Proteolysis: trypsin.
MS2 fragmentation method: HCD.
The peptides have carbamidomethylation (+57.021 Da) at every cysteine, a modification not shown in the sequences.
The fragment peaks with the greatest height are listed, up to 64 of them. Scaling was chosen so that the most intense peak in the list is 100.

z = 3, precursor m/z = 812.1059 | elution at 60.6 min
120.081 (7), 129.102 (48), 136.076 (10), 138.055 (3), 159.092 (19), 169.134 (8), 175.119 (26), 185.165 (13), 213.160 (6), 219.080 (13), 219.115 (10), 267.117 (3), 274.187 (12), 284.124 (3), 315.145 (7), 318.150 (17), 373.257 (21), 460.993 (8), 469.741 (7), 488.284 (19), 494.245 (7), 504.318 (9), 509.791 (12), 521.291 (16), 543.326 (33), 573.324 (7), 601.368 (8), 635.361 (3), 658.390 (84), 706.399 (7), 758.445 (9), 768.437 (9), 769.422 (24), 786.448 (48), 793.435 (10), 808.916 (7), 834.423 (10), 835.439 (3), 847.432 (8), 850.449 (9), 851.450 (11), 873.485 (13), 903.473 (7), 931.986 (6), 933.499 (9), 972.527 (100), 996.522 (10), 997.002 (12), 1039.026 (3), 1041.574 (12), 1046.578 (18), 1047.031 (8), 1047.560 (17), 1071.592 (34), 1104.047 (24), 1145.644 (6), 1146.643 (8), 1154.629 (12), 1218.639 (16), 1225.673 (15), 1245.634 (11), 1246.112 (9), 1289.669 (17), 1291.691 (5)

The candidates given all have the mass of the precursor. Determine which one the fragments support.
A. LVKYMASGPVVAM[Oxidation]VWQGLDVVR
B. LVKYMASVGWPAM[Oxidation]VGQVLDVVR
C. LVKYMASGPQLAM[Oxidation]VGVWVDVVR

Answer A: LVKYMASGPVVAM[Oxidation]VWQGLDVVR.

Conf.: 99%
Matched peaks: immonium Y (136.076), immonium W (159.092), y(1) (175.119), a(2) (185.165), b(2) (213.160), int AM[Oxidation] (219.080), y(2) (274.187), int WQ (315.145), int VAM[Oxidation] (318.150), y(3) (373.257), y(4) (488.284), int KYMA (494.245), b(4) (504.318), b(11) 2+ (573.324), y(5) (601.368), b(5) (635.361), y(6) (658.390), b(6) (706.399), y(7)-H2O (768.437), y(7)-NH3 (769.422), y(7) (786.448), b(7) (793.435), b(8) (850.449), y(8) (972.527), y(19)-NH3 2+ (1039.026), b(10) (1046.578), y(9) (1071.592), b(11) (1145.644), b(11) 13C (1146.643), y(10)-CH4SO (1154.629), y(10) (1218.639), y(11)-CH4SO (1225.673), y(11) (1289.669)